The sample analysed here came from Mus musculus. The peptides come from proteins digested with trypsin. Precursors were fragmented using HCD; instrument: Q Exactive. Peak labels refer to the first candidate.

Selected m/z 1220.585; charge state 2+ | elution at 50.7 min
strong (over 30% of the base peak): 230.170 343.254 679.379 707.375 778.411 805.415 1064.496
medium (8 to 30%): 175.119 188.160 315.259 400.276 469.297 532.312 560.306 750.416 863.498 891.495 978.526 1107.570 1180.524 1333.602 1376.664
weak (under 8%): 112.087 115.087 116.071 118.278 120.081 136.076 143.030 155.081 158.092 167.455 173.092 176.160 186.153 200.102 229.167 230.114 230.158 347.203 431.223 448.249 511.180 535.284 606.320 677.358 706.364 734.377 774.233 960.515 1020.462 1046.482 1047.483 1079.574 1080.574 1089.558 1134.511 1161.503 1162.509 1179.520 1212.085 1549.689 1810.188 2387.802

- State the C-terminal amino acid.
  Residue: arginine (R).

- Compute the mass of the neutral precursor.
  From (m/z − 1.00728) × 2 we get 2439.155 Da.

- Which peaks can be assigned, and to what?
  m/z 112.087: Imm-R-NH3
m/z 120.081: Imm-F
m/z 155.081: internal PG
m/z 158.092: y1-NH3
m/z 173.092: internal TA
m/z 175.119: y1
m/z 200.102: internal AGA
m/z 230.114: internal AAS
m/z 230.170: whole tag
m/z 315.259: a1
m/z 343.254: b1
m/z 347.203: y3
m/z 400.276: b2
m/z 431.223: y4-NH3
m/z 448.249: y4
m/z 532.312: a3
m/z 535.284: y5
m/z 560.306: b3
m/z 606.320: y6
m/z 677.358: y7
m/z 679.379: a4
m/z 707.375: b4
m/z 734.377: y8
m/z 750.416: a5
m/z 778.411: b5
m/z 805.415: y9
m/z 863.498: a6
m/z 891.495: b6
m/z 960.515: b7-H2O
m/z 978.526: b7
m/z 1046.482: y12-H2O
m/z 1064.496: y12
m/z 1079.574: a8
m/z 1080.574: a8+i
m/z 1089.558: b8-H2O
m/z 1107.570: b8
m/z 1161.503: y13-H2O
m/z 1179.520: y13
m/z 1180.524: y13+i
m/z 1333.602: y15
m/z 1376.664: b11

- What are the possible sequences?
  (+229.16)-IGC(+57.02)FALSEPGN(+0.98)GSDAGAASTTAR, 99%